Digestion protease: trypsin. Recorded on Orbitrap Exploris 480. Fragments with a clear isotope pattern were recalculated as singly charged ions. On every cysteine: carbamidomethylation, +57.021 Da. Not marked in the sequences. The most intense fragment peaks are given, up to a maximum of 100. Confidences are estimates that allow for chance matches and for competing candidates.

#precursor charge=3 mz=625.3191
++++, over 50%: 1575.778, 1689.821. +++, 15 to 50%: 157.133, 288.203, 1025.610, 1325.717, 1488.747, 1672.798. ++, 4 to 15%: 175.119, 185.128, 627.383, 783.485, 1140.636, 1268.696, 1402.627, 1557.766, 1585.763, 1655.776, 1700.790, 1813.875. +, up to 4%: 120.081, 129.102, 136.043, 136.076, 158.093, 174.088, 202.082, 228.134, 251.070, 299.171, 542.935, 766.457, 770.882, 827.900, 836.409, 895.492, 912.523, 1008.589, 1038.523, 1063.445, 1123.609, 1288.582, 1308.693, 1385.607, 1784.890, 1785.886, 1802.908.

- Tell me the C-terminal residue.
  Arginine, written R.

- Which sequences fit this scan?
  ALNSM(+31.99)GQDLERPLELR
Certainty: 0.90

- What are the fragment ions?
  - 175.12: y1 +R
- 288.20: y2 +L
- 627.38: y5 +PLE
- 783.49: y6 +R
- 912.52: y7 +E
- 1025.61: y8 +L
- 1140.64: y9 +D
- 1268.70: y10 +Q
- 1325.72: y11 +G
- 1488.75: y12 +M(+31.99)
- 1575.78: y13 +S
- 1689.82: y14 +N
- 1802.91: y15 +L
- 185.13: b2 +AL
- 299.17: b3 +N
- 158.09: y1-17
- 766.46: y6-17
- 895.49: y7-17
- 1008.59: y8-17
- 1123.61: y9-17
- 1308.69: y11-17
- 1557.77: y13-18
- 1672.80: y14-17
- 836.41: y14-18^2
- 1784.89: y15-18
- 1785.89: y15-17
- 157.13: a2
- 174.09: NS-28 internal
- 202.08: NS internal
- 228.13: LN internal
- 251.07: SM(+31.99) internal

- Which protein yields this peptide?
  Desmoglein-1 (DSG1, Q02413), residues 129 to 144.